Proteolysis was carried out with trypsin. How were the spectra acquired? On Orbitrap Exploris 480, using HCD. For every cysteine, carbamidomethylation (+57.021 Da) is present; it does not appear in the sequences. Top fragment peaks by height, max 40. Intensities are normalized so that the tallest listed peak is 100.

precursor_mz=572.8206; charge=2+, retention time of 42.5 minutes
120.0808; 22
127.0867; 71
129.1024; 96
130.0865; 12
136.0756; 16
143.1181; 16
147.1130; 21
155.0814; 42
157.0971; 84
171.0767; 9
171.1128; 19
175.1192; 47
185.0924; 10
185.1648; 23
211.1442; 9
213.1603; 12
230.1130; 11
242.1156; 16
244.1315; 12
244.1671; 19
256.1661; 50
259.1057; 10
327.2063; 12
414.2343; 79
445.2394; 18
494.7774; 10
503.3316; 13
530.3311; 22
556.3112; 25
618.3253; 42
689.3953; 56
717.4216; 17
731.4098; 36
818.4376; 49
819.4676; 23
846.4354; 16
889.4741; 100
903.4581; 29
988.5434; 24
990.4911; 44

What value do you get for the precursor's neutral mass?
The value is 1143.627 Da, the product of (m/z − 1.00728) and 2.

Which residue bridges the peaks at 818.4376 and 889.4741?
The distance between the peaks is 71.0365, which fits the residue mass of alanine (A), 71.0371.

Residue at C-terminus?
That is arginine (R).

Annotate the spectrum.
175.1192 (y1); 503.3316 (y4); 689.3953 (y6); 818.4376 (y7); 889.4741 (y8); 445.2394 (y8++); 988.5434 (y9); 494.7774 (y9++); 157.0971 (b1); 256.1661 (b2); 327.2063 (b3); 129.1024 (a1); 143.1181 (int VA-CO); 171.1128 (int VA)

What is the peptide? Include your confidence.
#1 (carb)-LVAEGETVKR (very likely, 85%)

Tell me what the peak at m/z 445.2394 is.
At m/z 445.2394 the ion is y8++, which denotes the last 8 residues (AEGETVKR), charge 2+.

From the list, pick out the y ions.
y1, y4, y6, y7, y8 and y9.

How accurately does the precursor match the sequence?
The m/z should be 572.8197 in theory, so the error is +1.6 ppm.